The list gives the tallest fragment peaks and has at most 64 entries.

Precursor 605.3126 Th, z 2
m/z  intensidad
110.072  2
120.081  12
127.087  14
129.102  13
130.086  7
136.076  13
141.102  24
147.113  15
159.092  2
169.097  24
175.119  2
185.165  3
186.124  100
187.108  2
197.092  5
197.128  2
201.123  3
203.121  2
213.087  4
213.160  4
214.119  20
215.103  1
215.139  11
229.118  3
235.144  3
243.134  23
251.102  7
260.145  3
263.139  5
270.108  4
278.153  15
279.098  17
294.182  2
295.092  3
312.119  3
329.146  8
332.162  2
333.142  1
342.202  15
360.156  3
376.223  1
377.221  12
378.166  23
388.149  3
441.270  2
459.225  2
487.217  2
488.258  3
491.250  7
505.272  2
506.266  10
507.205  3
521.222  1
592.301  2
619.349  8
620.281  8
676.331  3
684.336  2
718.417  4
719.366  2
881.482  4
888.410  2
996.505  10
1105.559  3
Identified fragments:
186.124	a2
243.134	internal IE
378.166	internal VDY
214.119	b2
279.098	internal DY
342.202	internal VIE
147.113	y1
278.153	y2
136.076	imm Y
129.102	y1-H2O
377.221	y3
215.139	internal IE-CO
506.266	y4
996.505	y8
619.349	y5
329.146	b3
251.102	internal DY-CO
491.250	internal DYVI
130.086	y1-NH3
197.092	b2-NH3
263.139	internal YV
213.160	internal VI
881.482	y7
718.417	y6
488.258	y4-H2O
312.119	b3-NH3
360.156	internal EVM
185.165	internal VI-CO
260.145	y2-H2O
235.144	internal YV-CO
229.118	internal EV
201.123	internal EV-CO
187.108	internal VD-CO
441.270	internal VIEV
215.103	internal VD
376.223	internal YVI
Peptide call: NVDYVIEVMK (99%)
Modifications: none | Molecular formula: C54H88N12O17S | Theoretical neutral mass: 1208.6111 Da | Mass error: -0.4 ppm | Share of listed intensity explained: 74% | Backbone bonds with an ion: 8 of 9 | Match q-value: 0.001 | Order not fixed by the main ion series: N1-V2

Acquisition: The study's record names Spodoptera frugiperda and Trichoplusia ni. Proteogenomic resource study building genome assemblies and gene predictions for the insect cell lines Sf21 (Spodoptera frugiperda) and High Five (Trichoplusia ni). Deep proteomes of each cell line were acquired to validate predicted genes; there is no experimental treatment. Experimental condition: strain: Sf21; material: cells; extract: tryptic peptides, high pH reversed-phase prefractionated; method: MaxQuant Andromeda peak list, HCD FTMS. The digesting enzyme was trypsin. Processing: isotope clusters collapsed and converted to charge 1; other peaks left as measured.